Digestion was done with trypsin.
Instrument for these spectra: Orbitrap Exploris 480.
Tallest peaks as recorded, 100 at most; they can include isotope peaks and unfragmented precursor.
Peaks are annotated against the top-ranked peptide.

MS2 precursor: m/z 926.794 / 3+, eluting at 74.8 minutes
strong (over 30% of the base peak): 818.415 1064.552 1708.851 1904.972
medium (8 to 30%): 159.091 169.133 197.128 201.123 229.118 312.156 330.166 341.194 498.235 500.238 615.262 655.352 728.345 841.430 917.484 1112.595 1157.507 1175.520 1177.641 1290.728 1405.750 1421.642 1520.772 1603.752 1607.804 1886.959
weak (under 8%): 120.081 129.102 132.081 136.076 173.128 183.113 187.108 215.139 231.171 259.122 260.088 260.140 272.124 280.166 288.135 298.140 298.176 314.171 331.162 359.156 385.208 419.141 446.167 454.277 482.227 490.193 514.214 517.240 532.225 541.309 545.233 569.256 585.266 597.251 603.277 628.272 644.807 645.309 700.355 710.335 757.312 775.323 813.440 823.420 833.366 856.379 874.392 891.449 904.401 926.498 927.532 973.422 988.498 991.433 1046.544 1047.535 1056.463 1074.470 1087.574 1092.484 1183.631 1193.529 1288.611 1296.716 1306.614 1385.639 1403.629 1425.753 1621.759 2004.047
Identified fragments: 120.081 imm. F, 129.102 y1-18, 136.076 imm. Y, 159.091 imm. W, 169.133 int. VP-28, 197.128 int. VP, 201.123 a2, 215.139 int. LT, 229.118 b2, 260.088 int. SDG, 260.140 int. TW-28, 272.124 int. DGV, 280.166 int. PVT-18, 288.135 int. TW, 298.176 int. PVT, 312.156 b3-18, 330.166 b3, 341.194 y3, 359.156 int. SDGV, 385.208 int. PVTS, 419.141 int. TSDD, 446.167 int. WSDG, 454.277 y4, 490.193 int. TWSD, 498.235 b4-18, 500.238 int. PVTSD, 541.309 y5, 585.266 b5-18, 603.277 b5, 615.262 int. PVTSDD, 655.352 y6, 757.312 b7-18, 775.323 b7, 818.415 y7, 856.379 b8-18, 874.392 b8, 917.484 y8, 1046.544 y9-18, 1047.535 y9-17, 1064.552 y9, 1177.641 y10, 1290.728 y11, 1405.750 y12, 1520.772 y13, 1607.804 y14, 1708.851 y15, 1886.959 y17-18, 1904.972 y17, 2004.047 y18
ID: DLTWSDGVPVTSDDLIFVYNSIGHK, 0.99
Molecular formula: C126H188N30O41
Theoretical neutral mass: 2777.3548 Da
Intensity explained: 69%
Bond coverage: 18 of 24
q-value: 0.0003
Order not fixed by the main ion series: D1-L2, W4-S5, D6-G7, P9-V10, G23-K25
Another precursor seems to contribute: ALEIELAPQVIEELER, charge 2, m/z 926.51; its peaks: 314.171 b3, 1112.595 y9, 1183.631 y10, 1296.716 y11, 1425.753 y12